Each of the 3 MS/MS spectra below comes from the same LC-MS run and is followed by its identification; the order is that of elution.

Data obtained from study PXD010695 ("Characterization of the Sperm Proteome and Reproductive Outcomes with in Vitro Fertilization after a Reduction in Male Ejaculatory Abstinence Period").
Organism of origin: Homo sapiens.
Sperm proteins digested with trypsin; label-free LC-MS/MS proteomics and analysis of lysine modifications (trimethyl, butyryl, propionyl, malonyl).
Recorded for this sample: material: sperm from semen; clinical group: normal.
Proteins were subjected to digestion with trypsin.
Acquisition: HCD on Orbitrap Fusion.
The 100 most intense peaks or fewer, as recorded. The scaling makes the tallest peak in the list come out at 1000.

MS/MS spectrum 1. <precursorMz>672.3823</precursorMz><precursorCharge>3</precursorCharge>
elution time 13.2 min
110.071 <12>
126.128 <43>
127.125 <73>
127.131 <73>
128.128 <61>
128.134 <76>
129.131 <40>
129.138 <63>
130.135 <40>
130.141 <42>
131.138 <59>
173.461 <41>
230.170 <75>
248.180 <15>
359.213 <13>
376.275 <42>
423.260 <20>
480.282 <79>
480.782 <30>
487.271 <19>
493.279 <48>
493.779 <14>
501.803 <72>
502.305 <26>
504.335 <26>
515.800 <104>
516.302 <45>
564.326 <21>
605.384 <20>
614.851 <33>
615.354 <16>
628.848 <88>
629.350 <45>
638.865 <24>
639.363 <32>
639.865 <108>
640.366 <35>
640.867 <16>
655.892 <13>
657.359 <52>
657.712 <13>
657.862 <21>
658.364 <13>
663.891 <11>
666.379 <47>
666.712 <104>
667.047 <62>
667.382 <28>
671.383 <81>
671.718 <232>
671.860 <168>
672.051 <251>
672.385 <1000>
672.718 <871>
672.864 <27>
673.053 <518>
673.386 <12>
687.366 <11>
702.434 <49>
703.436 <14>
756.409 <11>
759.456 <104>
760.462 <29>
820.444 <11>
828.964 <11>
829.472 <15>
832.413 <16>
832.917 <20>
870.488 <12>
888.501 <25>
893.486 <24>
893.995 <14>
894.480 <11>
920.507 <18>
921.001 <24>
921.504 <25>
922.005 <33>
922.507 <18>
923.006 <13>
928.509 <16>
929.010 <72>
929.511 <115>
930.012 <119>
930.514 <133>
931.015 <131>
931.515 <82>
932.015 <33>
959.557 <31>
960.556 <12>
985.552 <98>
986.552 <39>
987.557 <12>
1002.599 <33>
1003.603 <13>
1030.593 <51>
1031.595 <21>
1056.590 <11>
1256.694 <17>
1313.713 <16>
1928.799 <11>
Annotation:
| m/z | ion |
|---|---|
| 672.385 | prec^3 |
| 672.718 | prec^3 13C |
| 673.053 | prec^3 13C2 |
| 666.712 | prec-17^3 |
| 515.800 | b5^2 |
| 759.456 | y5 |
| 985.552 | y7 |
| 628.848 | b7^2 |
| 480.282 | b4^2 |
| 128.134 | reporter |
| 230.170 | cleaved tag |
| 127.125 | reporter |
| 127.131 | reporter |
| 129.138 | reporter |
| 667.047 | prec-17^3 13C |
| 128.128 | reporter |
| 131.138 | reporter |
| 657.359 | b8^2 |
| 1030.593 | b5 |
| 702.434 | y4 |
| 493.279 | y7^2 |
| 666.379 | prec-18^3 |
| 629.350 | b7^2 13C |
| 516.302 | b5^2 13C |
| 126.128 | reporter |
| 376.275 | y1 |
| 130.141 | reporter |
| 129.131 | reporter |
| 130.135 | reporter |
| 986.552 | y7 13C |
| 1002.599 | a5 |
| 959.557 | b4 |
| 480.782 | b4^2 13C |
| 760.462 | y5 13C |
| 667.382 | prec-17^3 13C2 |
| 504.335 | y2 |
| 888.501 | y6 |
| 657.862 | b8^2 13C |
| 1031.595 | b5 13C |
| 564.326 | b6^2 |
| 423.260 | b3^2 |
| 605.384 | y3 |
| 1256.694 | b7 |
| 1313.713 | b8 |
| 829.472 | y11^2 13C |
| 703.436 | y4 13C |
| 493.779 | y7^2 13C |
| 658.364 | b8^2 13C2 |
| 359.213 | b1 |
| 1003.603 | a5 13C |
| 673.386 | prec^3 13C3 |
| 960.556 | b4 13C |
| 987.557 | y7 13C2 |
| 870.488 | y6-18 |
| 828.964 | y11^2 |
| 756.409 | b10^2 |
| 1056.590 | y8 |
| 820.444 | b11^2 |
Matches:
- (+229.16)-EK(+229.16)ENAPEGPTQK(+229.16), 99%
Theoretical neutral mass: 2014.1304 Da
Error: -2.6 ppm
Bonds covered: 10 of 11
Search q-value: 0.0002
From protein: Sperm-associated antigen 16 protein (SPAG16, Q8N0X2)
Organism: Homo sapiens
Measured neutral mass: 2014.125 Da

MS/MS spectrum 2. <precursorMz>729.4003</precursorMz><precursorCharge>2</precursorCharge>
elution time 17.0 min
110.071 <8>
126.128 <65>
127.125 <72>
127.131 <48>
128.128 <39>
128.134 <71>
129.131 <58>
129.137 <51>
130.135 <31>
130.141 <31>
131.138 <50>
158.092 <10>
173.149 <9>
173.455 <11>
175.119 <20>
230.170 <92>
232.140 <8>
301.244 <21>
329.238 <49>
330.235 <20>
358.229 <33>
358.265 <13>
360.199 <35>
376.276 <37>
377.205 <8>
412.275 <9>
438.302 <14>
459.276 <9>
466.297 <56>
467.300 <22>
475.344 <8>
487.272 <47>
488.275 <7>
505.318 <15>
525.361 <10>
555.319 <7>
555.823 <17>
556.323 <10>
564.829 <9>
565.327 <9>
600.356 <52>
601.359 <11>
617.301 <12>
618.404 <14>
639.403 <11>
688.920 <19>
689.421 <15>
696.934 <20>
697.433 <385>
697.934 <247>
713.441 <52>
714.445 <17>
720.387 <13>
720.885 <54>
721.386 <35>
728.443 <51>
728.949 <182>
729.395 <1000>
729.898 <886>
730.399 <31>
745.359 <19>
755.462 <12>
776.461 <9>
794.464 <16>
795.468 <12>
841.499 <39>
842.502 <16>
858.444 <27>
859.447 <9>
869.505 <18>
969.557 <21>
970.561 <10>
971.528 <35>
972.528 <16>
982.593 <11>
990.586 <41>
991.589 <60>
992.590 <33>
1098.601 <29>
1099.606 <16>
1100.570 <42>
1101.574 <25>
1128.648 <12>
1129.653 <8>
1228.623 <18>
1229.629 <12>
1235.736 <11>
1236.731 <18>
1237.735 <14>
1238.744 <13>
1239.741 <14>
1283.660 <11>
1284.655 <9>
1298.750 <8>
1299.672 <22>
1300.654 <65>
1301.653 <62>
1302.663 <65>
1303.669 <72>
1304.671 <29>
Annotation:
| m/z | ion |
|---|---|
| 729.395 | prec^2 |
| 729.898 | prec^2 13C |
| 230.170 | cleaved tag |
| 127.125 | reporter |
| 128.134 | reporter |
| 126.128 | reporter |
| 129.131 | reporter |
| 720.885 | prec-17^2 |
| 713.441 | b4 |
| 600.356 | b3 |
| 129.137 | reporter |
| 131.138 | reporter |
| 127.131 | reporter |
| 487.272 | b2 |
| 1100.570 | y9 |
| 841.499 | b5 |
| 128.128 | reporter |
| 971.528 | y8 |
| 360.199 | y3 |
| 721.386 | prec-17^2 13C |
| 358.229 | b1 |
| 130.141 | reporter |
| 730.399 | prec^2 13C2 |
| 130.135 | reporter |
| 1098.601 | b7 |
| 858.444 | y7 |
| 1101.574 | y9 13C |
| 969.557 | b6 |
| 175.119 | y1 |
| 330.235 | a1 |
| 745.359 | y6 |
| 714.445 | b4 13C |
| 842.502 | b5 13C |
| 1099.606 | b7 13C |
| 972.528 | y8 13C |
| 617.301 | y5 |
| 601.359 | b3 13C |
| 970.561 | b6 13C |
| 158.092 | y1-17 |
| 459.276 | a2 |
| 859.447 | y7 13C |
| 232.140 | y2 |
| 488.275 | b2 13C |
Matches:
- (+229.16)-QELLQQEQGR, 99%
Theoretical neutral mass: 1456.7837 Da
Error: +1.6 ppm
Bonds covered: 9 of 9
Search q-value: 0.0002
From protein: Coiled-coil domain-containing protein 136 (CCDC136, Q96JN2)
Organism: Homo sapiens
Measured neutral mass: 1456.786 Da

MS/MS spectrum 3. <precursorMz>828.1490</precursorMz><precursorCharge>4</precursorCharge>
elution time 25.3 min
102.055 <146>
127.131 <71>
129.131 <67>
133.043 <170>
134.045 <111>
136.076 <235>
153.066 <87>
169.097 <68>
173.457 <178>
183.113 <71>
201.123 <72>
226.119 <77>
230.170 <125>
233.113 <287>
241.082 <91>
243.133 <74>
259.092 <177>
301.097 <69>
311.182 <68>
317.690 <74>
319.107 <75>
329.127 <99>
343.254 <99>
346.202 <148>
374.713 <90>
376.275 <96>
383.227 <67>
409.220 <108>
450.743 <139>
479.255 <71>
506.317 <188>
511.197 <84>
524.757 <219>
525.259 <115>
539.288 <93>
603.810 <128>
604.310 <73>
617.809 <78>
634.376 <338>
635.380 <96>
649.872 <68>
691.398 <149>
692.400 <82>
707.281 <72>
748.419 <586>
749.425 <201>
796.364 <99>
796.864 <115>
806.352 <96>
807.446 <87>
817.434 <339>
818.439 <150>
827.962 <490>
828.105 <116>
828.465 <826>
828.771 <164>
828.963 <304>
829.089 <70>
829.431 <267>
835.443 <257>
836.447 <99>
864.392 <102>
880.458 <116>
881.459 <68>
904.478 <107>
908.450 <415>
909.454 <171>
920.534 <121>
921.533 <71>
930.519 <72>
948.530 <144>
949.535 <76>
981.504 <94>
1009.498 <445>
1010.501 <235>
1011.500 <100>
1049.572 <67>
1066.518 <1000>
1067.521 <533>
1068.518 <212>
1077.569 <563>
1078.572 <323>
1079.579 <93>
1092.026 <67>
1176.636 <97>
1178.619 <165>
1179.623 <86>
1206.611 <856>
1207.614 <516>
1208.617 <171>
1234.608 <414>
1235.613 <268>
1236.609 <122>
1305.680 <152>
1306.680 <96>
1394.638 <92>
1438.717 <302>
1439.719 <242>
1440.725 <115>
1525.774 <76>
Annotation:
| m/z | ion |
|---|---|
| 1066.518 | b8 |
| 1206.611 | a10 |
| 748.419 | b5 |
| 1067.521 | b8 13C |
| 1207.614 | a10 13C |
| 1009.498 | b7 |
| 908.450 | b6 |
| 1234.608 | b10 |
| 634.376 | b3 |
| 1438.717 | y14 |
| 233.113 | y2 |
| 1235.613 | b10 13C |
| 1439.719 | y14 13C |
| 1010.501 | b7 13C |
| 136.076 | immonium Y |
| 1068.518 | b8 13C2 |
| 749.425 | b5 13C |
| 506.317 | b2 |
| 909.454 | b6 13C |
| 1208.617 | a10 13C2 |
| 133.043 | immonium C(cam) |
| 691.398 | b4 |
| 102.055 | immonium E |
| 230.170 | cleaved tag |
| 1236.609 | b10 13C2 |
| 880.458 | a6 |
| 1440.725 | y14 13C2 |
| 134.045 | y1 |
| 1011.500 | b7 13C2 |
| 343.254 | b1 |
| 329.127 | int(PAC(+57.02)) |
| 635.380 | b3 13C |
| 981.504 | a7 |
| 1394.638 | b11 |
| 692.400 | b4 13C |
| 226.119 | int(GPA) |
| 319.107 | int(GC(+57.02)T) |
| 127.131 | reporter |
| 301.097 | int(GC(+57.02)T-18) |
| 881.459 | a6 13C |
| 311.182 | int(PGR) |
| 129.131 | reporter |
Matches:
- (+229.16)-LYQGGC(+57.02)TGPAC(+57.02)GTGYVPGRPATGPTIEEVD, 90%
Theoretical neutral mass: 3308.5645 Da
Error: +0.7 ppm
Bonds covered: 13 of 29
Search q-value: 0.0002
From protein: Heat shock 70 kDa protein 1-like (HSPA1L, P34931)
Organism: Homo sapiens
Measured neutral mass: 3308.567 Da